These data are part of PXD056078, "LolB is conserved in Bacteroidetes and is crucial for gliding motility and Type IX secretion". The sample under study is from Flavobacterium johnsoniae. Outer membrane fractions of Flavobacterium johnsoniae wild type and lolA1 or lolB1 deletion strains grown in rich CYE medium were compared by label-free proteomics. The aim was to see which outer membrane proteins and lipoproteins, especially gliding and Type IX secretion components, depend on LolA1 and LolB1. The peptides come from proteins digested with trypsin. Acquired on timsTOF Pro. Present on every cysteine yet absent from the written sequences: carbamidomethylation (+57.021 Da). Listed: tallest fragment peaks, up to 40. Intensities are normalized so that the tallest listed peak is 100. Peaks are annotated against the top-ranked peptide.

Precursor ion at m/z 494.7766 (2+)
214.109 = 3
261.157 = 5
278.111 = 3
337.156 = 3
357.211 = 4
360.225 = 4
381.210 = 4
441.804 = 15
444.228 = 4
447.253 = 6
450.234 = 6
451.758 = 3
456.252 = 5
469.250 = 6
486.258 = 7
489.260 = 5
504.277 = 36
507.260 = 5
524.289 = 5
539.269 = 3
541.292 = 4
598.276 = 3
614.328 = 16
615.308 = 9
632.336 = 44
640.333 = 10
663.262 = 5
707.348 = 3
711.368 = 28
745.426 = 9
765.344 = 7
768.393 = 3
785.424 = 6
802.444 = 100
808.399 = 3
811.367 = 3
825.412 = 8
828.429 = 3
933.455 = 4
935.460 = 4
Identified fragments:
261.157	y2 +NK
360.225	y3 +V
447.253	y4 +S
504.277	y5 +G
632.336	y6 +Q
745.426	y7 +L
802.444	y8 +G
357.211	b4
614.328	y6-H2O
615.308	y6-NH3
785.424	y8-NH3
524.289	b6-H2O
711.368	b8-NH3
825.412	b9-NH3
486.258	precursor-NH3^2+
Peptide call: SVGLQGSVNK
Match confidence: 0.99
Runners-up: nothing close
Mods: none; Theoretical neutral mass: 987.5349 Da; Mass error: +3.8 ppm; Bond coverage: 7 of 9; Specificity: one end was not made by the enzyme